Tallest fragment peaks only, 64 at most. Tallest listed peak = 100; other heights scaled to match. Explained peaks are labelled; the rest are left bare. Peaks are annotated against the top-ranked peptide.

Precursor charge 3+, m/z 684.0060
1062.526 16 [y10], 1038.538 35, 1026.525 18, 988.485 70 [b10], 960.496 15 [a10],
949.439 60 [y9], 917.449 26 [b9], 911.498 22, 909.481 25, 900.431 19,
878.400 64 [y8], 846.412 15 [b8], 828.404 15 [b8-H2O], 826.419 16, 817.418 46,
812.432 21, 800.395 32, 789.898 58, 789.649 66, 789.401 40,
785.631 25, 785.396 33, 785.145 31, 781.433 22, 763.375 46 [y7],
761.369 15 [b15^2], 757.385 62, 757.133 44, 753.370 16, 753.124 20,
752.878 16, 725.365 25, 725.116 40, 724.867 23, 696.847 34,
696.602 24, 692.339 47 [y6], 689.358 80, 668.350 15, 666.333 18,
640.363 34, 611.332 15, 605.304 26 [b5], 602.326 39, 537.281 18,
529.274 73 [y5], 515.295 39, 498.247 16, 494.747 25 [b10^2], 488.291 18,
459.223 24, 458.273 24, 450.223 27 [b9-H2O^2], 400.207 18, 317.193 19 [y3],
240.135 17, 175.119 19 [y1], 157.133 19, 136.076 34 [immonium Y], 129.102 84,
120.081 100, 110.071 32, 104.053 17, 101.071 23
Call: LRDGYPGSAALADAYPDAAR
Reliability: firm, 99%
PTMs: none | Mass error: +2.2 ppm | Protein match: Uncharacterized protein (Amuc_1473, B2UL22) | Residues: 184-203

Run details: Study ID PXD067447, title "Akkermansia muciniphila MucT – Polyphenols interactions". Sample from Akkermansia muciniphila ATCC BAA-835. Recorded for this sample: strain: MucT (ATCC BAA-835); material: cells; medium: basal medium; treatment: vehicle control; time: 21 h. Proteolytic enzyme: trypsin. Mass spectrometer Orbitrap Exploris 480, fragmentation HCD.